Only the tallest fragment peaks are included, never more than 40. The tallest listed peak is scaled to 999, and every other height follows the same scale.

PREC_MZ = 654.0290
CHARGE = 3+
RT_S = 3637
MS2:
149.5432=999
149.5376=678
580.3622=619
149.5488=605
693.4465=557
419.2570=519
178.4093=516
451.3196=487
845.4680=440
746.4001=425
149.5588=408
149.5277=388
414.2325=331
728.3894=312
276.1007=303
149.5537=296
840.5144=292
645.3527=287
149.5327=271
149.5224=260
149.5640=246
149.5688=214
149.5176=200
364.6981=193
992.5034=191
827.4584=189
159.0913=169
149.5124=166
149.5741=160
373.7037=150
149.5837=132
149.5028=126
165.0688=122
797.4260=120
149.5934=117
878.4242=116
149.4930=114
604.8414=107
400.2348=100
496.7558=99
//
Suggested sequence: (tmtpro)-NPETVM(ox)QFLEK(tmtpro)
Confidence: near certain
Chemical formula: C75[13C]14H144N16[15N]4O26S
Theoretical neutral mass: 1959.0632 Da
Share of listed intensity explained: 36%
Bonds covered: 9 of 10
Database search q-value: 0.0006
Measured neutral mass: 1959.065 Da
Order not fixed by the main ion series: P2-E3
Marked peaks: 419.2570 b1, 451.3196 y1, 580.3622 y2, 645.3527 b3, 693.4465 y3, 728.3894 b4-H2O, 746.4001 b4, 827.4584 b5-H2O, 840.5144 y4, 845.4680 b5, 992.5034 b6

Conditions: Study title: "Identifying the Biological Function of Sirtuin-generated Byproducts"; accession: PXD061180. Species sampled: Homo sapiens. The sample: strain: HCT116; material: cell lysate; extract: soluble fraction after 48-58 °C heat gradient; multiplexed treatments: water control, O-acetyl-ADP-ribose, ADP-ribose, nicotinamide, NAD, AMP (1 mM each). Proteins were cut into peptides with trypsin. Recorded with HCD fragmentation (instrument: Orbitrap Fusion Lumos).